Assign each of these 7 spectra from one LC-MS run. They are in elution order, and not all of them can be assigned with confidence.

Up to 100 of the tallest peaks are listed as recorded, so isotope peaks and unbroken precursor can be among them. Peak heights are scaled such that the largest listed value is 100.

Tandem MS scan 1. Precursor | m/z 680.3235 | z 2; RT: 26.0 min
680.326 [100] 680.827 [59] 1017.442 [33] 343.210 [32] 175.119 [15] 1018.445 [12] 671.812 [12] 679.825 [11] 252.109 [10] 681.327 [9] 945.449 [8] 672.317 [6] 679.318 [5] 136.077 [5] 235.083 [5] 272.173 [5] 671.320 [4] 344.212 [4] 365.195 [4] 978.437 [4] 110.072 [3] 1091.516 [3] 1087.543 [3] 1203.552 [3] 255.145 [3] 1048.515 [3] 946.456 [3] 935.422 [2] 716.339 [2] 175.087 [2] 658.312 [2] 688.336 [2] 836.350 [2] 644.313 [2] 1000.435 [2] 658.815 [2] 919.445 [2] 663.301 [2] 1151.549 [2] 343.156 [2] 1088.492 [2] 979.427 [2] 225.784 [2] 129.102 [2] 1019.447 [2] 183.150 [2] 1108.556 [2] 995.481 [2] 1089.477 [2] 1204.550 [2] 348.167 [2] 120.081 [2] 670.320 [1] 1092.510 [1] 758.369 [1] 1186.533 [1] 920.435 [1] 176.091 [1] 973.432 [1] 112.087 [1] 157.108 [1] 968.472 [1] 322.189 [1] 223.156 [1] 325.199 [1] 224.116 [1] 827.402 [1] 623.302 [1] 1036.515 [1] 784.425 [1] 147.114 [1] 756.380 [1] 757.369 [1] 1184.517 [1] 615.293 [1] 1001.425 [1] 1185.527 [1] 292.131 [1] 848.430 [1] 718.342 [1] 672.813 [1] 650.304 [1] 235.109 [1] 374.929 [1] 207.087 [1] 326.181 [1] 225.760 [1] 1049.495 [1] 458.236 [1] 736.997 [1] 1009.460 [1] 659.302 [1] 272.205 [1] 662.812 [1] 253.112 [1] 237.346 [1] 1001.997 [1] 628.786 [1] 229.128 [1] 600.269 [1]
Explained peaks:
ion	m/z
immonium H	110.07
immonium R-NH3	112.09
y1-H2O	157.11
y1	175.12
a2	224.12
b2-NH3	235.08
b2	252.11
b2 M+1	253.11
y2-NH3	255.15
y2	272.17
y3-H2O	325.20
y3-NH3	326.18
y3	343.21
y3 M+1	344.21
b3-NH3	348.17
b3	365.20
y4	458.24
y10++	623.30
y5	644.31
precursor-H2O++	671.32
precursor-NH3++	671.81
precursor-NH3++ M+1	672.32
precursor-NH3++ M+2	672.81
precursor++	680.33
precursor++ M+1	680.83
precursor++ M+2	681.33
a6	688.34
b6	716.34
y8-NH3	978.44
b8	1017.44
b8 M+1	1018.45
b8 M+2	1019.45
b9	1088.49
y9-NH3	1091.52
y9-NH3 M+1	1092.51
y9	1108.56
Best match: NHIVTEWDAPR and a sodium ion in place of a proton (+21.982 Da), position not fixed by the fragments
Conf.: 90%
Competing matches: none close

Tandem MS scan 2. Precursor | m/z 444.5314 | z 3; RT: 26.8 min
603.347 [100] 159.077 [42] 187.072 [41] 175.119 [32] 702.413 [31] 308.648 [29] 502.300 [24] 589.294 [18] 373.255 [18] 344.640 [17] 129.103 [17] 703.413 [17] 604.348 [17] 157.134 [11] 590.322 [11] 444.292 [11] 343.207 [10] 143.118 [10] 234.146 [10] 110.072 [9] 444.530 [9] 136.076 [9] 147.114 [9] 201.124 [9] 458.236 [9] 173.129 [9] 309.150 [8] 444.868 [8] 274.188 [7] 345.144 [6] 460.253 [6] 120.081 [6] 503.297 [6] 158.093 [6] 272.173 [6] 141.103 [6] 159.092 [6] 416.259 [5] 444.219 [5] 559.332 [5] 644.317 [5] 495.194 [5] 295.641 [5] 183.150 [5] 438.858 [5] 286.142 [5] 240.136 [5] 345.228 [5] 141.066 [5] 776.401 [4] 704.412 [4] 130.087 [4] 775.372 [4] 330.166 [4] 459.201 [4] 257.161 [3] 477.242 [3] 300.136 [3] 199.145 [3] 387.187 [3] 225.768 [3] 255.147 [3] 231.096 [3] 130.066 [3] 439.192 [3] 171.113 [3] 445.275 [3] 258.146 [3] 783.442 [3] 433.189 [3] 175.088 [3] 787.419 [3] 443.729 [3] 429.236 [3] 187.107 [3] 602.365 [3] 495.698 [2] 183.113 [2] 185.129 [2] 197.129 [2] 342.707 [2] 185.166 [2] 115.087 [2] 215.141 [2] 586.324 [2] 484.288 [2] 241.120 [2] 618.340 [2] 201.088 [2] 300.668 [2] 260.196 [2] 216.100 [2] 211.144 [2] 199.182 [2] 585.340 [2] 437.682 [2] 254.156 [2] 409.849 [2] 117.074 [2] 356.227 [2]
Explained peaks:
ion	m/z
immonium H	110.07
y1-NH3	158.09
immonium W	159.09
y1	175.12
y2-NH3	255.15
y2	272.17
y3	343.21
b6++	344.64
b6++ M+1	345.14
b7++	437.68
precursor-NH3+++	438.86
precursor-NH3+++ M+1	439.19
precursor+++	444.53
precursor+++ M+1	444.87
y4	458.24
b8++	495.19
b8++ M+1	495.70
y5	644.32
Best match: NHIVADWDAPR + a calcium ion in place of two protons (+37.947 Da) (site open)
Conf.: 90%
Competing matches: none close

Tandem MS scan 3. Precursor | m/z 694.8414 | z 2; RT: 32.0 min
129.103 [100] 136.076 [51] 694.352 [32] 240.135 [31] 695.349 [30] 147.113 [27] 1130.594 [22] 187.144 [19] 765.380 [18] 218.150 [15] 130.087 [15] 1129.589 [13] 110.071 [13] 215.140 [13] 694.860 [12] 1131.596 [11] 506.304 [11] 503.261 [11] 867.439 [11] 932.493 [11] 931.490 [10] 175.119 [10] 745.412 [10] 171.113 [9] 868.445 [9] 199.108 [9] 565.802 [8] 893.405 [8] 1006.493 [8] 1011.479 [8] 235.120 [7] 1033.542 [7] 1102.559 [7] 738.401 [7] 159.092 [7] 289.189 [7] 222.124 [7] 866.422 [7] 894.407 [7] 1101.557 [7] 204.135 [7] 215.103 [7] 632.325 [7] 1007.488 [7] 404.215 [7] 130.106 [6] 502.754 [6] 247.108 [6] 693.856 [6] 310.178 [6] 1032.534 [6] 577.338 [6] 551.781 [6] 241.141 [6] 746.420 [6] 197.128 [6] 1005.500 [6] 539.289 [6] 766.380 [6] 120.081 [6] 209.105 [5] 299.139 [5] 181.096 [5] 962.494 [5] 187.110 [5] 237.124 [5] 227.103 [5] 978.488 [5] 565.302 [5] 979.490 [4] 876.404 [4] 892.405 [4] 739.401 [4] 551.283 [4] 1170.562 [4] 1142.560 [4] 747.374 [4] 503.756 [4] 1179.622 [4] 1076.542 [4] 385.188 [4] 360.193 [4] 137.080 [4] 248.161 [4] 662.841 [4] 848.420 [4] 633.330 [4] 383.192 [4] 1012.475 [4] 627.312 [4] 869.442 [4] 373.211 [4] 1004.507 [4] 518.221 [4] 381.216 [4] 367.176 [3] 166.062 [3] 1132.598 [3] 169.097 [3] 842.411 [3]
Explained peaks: none
Best match: no peptide assigned

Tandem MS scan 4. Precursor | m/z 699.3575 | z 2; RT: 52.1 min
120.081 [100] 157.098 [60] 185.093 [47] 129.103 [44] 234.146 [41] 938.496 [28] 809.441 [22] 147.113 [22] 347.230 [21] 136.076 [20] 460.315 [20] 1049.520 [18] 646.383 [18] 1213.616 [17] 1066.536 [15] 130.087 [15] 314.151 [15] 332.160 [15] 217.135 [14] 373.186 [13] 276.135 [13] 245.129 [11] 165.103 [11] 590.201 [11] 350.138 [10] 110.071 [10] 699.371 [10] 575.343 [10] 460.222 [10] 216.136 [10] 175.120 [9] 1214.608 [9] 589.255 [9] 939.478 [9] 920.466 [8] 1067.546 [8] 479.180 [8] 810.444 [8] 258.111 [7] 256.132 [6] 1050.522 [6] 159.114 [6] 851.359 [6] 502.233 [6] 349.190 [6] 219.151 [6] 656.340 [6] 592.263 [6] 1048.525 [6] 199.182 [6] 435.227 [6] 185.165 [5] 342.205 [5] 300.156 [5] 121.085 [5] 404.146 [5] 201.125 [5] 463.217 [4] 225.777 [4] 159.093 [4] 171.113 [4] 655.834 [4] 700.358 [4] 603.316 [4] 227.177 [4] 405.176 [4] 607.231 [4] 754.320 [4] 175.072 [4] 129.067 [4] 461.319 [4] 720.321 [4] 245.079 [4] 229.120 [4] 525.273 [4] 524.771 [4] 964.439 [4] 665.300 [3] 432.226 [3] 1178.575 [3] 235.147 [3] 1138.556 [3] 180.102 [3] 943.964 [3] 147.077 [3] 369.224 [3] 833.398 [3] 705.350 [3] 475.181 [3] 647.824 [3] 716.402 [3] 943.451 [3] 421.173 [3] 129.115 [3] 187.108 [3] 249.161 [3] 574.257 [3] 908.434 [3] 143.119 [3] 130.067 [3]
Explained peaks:
ion	m/z
immonium F	120.08
immonium F M+1	121.09
y1-H2O	129.10
y1-NH3	130.09
immonium Y	136.08
y1	147.11
a2	157.10
b2	185.09
internal-IL-CO	199.18
internal-LS	201.13
y2-H2O	216.14
internal-PF-CO	217.14
internal-IL	227.18
internal-DI	229.12
y2	234.15
y2 M+1	235.15
internal-PF	245.13
internal-QE	258.11
internal-FQ	276.14
internal-ADI	300.16
b3-H2O	314.15
b3	332.16
internal-DIL	342.21
y3	347.23
internal-YAD	350.14
internal-PFQ	373.19
internal-FQE	405.18
internal-QEY	421.17
a4	432.23
b4	460.22
y4	460.32
y4 M+1	461.32
internal-YADI	463.22
internal-EYAD	479.18
internal-PFQE	502.23
y9-H2O++	524.77
y9-H2O++ M+1	525.27
y5	575.34
b5	589.26
y6	646.38
y11++	655.83
y11++ M+1	656.34
y7	809.44
y7 M+1	810.44
y8-H2O	920.47
y8	938.50
y9-H2O	1048.53
y9-NH3	1049.52
y9-NH3 M+1	1050.52
y9	1066.54
y9 M+1	1067.55
y10	1213.62
Best match: SPFQEYADILSK
Conf.: 90%
Competing matches: none close
Order not fixed by the main ion series: none

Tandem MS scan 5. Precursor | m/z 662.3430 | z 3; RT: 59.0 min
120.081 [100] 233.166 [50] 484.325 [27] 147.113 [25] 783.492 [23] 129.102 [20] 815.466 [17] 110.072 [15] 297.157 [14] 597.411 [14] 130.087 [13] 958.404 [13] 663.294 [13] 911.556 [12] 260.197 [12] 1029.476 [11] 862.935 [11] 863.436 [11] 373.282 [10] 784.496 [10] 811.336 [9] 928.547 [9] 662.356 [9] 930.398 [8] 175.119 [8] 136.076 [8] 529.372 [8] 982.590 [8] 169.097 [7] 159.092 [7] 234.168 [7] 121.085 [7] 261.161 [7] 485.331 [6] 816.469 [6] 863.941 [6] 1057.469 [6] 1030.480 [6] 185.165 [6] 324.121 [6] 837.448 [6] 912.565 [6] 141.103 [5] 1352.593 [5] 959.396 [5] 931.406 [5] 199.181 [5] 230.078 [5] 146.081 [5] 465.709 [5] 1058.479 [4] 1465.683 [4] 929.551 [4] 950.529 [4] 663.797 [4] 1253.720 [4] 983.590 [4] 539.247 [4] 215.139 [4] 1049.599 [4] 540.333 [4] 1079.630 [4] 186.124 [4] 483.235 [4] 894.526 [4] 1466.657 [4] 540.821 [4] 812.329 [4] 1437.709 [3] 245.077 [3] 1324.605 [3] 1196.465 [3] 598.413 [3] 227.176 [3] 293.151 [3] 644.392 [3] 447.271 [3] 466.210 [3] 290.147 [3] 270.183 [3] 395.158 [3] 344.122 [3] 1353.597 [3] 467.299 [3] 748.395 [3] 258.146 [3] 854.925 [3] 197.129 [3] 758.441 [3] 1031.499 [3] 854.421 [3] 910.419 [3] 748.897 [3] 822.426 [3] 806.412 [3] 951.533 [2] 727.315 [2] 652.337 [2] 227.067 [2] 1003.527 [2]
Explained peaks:
ion	m/z
immonium F	120.08
immonium F M+1	121.09
y1-H2O	129.10
y1-NH3	130.09
y1	147.11
internal-LL-CO	199.18
internal-LL	227.18
internal-ND	230.08
a2	233.17
a2 M+1	234.17
y2	260.20
b2	261.16
internal-VLG	270.18
internal-GNDG	344.12
y3	373.28
y5	529.37
y7	758.44
b7	811.34
y8	815.47
y8 M+1	816.47
y16-NH3++	854.42
y16-NH3++ M+1	854.93
y16++	862.94
y16++ M+1	863.44
y16++ M+2	863.94
y9	928.55
y9 M+1	929.55
b8	958.40
a9	1029.48
a9 M+1	1030.48
b9	1057.47
b9 M+1	1058.48
b12-NH3	1324.61
Best match: FINDNQGFVLGNDGVLLK with a sodium ion in place of a proton (+21.982 Da); the site is not settled
Conf.: 90%
Competing matches: none close

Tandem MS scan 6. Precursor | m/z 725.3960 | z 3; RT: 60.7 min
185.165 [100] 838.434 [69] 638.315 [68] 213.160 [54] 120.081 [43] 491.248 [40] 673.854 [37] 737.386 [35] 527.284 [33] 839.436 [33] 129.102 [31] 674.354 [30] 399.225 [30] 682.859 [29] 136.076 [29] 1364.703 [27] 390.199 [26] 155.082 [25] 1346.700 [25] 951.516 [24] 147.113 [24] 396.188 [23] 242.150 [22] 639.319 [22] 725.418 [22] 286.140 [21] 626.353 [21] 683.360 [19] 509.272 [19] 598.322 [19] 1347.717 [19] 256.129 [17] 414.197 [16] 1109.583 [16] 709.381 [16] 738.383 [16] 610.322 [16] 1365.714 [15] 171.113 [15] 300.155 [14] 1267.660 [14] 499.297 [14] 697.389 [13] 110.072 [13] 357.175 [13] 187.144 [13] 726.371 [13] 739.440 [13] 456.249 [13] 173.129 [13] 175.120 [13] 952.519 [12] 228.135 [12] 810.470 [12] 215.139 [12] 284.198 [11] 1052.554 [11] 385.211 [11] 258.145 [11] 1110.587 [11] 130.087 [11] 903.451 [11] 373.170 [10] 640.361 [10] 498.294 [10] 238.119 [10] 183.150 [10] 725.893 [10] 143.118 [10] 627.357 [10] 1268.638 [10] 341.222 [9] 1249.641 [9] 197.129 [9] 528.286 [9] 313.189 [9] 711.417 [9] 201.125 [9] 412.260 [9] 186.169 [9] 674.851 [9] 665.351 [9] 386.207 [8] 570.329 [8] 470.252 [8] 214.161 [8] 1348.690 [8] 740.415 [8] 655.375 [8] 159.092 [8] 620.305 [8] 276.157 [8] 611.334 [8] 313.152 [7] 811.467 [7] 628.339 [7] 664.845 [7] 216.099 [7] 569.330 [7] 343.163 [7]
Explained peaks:
ion	m/z
immonium F	120.08
y1-H2O	129.10
y1-NH3	130.09
internal-VA-CO	143.12
y1	147.11
internal-PG	155.08
internal-VA	171.11
internal-TV-CO	173.13
a2	185.17
a2 M+1	186.17
internal-TL-CO	187.14
internal-TL-H2O	197.13
internal-TV	201.13
b2	213.16
internal-TL	215.14
internal-TN	216.10
internal-VAG	228.14
internal-PGT-H2O	238.12
internal-AGL	242.15
internal-PGT	256.13
y2-H2O	258.15
y2	276.16
b3	284.20
internal-ADV	286.14
internal-IAD	300.16
internal-PGTG	313.15
internal-AGLA	313.19
internal-DVAG	343.16
y3-NH3	373.17
y3	390.20
b4	399.23
internal-PGTGT	414.20
y4	491.25
b5	498.29
internal-PGTGTL	527.28
internal-PGTGTL M+1	528.29
b6	569.33
y5-H2O	620.31
b7	626.35
b7 M+1	627.36
y5	638.32
y5 M+1	639.32
y13-H2O++	673.85
y13-H2O++ M+1	674.35
y13-H2O++ M+2	674.85
y13++	682.86
y13++ M+1	683.36
y6	737.39
b8	739.44
b9	810.47
b9 M+1	811.47
y7	838.43
y7 M+1	839.44
y8	951.52
y8 M+1	952.52
y10	1109.58
y10 M+1	1110.59
y12-H2O	1249.64
y12	1267.66
y13-H2O	1346.70
y13	1364.70
y13 M+1	1365.71
Best match: VIADVAGLAPGTGTLTVFTNEK
Conf.: 99%
Competing matches: none close
Order not fixed by the main ion series: V1-I2, G11-T12, G13-T14

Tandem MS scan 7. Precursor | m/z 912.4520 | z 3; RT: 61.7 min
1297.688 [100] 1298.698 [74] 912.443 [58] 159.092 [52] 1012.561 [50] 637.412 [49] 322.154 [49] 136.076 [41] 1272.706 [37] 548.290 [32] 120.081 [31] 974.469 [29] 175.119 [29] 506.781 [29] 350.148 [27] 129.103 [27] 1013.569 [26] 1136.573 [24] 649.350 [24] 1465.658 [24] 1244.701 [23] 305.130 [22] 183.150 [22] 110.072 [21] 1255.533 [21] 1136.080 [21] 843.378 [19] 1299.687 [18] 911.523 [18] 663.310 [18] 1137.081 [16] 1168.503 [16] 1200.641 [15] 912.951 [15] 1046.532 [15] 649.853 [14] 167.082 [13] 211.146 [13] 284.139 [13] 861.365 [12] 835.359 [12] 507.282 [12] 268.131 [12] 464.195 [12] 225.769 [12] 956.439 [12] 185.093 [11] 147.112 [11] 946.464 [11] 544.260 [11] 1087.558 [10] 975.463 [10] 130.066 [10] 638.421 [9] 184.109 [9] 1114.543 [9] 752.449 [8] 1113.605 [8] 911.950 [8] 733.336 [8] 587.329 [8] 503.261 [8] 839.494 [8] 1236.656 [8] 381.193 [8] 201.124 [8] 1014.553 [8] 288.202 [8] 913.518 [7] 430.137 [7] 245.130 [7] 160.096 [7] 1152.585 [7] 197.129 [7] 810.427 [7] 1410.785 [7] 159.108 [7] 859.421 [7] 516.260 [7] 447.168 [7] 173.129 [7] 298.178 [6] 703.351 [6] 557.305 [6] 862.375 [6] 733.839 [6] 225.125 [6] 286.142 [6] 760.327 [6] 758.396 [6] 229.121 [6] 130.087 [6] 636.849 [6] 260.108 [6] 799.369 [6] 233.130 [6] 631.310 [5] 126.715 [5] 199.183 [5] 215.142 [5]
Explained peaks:
ion	m/z
immonium H	110.07
immonium Y	136.08
immonium W	159.09
immonium W M+1	160.10
internal-PS-H2O	167.08
y1	175.12
internal-IP-CO	183.15
internal-PS	185.09
internal-TI-H2O	197.13
internal-IP	211.15
internal-TI	215.14
internal-PST-H2O	268.13
internal-PW	284.14
internal-PST	286.14
y2	288.20
internal-IPS	298.18
a2	322.15
b2	350.15
internal-PPW	381.19
b3-NH3	447.17
b3	464.20
y8++	506.78
y8++ M+1	507.28
internal-PPWY	544.26
y9-H2O++	548.29
y9++	557.31
y5	637.41
y5 M+1	638.42
y11++	649.35
y11++ M+1	649.85
y6	752.45
internal-PPWYSE	760.33
y8	1012.56
y8 M+1	1013.57
y18++	1087.56
y9	1113.61
y19++	1136.08
y19++ M+1	1136.57
y19++ M+2	1137.08
y10	1200.64
y11	1297.69
y11 M+1	1298.70
y12	1410.79
Best match: WYNPPWYSETIPSTPYDHLVLR selected as M+1
Conf.: 99%
Competing matches: none close
Order not fixed by the main ion series: W1-Y2, P5-T10, P15-Y16, H18-V20

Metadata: Proteins were digested with trypsin. Fragmentation | HCD.